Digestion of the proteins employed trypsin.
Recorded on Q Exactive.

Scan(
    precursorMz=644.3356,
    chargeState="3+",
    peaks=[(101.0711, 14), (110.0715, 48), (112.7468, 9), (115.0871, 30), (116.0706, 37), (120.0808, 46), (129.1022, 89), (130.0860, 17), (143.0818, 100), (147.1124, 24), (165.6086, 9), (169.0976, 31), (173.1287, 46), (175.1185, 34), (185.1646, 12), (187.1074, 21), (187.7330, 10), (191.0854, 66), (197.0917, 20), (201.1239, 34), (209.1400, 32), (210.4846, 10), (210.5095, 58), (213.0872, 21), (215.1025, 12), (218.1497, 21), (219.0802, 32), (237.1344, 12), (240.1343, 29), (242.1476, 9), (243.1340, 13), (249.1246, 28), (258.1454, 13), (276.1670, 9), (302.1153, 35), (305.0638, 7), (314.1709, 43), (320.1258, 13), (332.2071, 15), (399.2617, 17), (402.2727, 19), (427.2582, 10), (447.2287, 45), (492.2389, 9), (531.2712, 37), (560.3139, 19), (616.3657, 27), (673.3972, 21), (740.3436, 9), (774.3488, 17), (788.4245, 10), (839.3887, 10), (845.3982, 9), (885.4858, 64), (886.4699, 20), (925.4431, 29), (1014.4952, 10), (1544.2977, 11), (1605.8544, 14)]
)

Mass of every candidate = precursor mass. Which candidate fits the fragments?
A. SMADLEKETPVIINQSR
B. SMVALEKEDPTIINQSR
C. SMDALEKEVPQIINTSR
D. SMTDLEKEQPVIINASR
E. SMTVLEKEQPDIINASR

E: SMTVLEKEQPDIINASR. Tally of matched b and y ions: 2 for A, 2 for B, 2 for C, 6 for D and 8 for E.

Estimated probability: 99%
What each peak is:
  175.12 y1
  447.23 y4
  560.31 y5
  673.40 y6
  788.42 y7
  885.49 y8
  219.08 b2
  320.13 b3
  302.12 b3-H2O
  191.09 a2
  101.07 imm. Q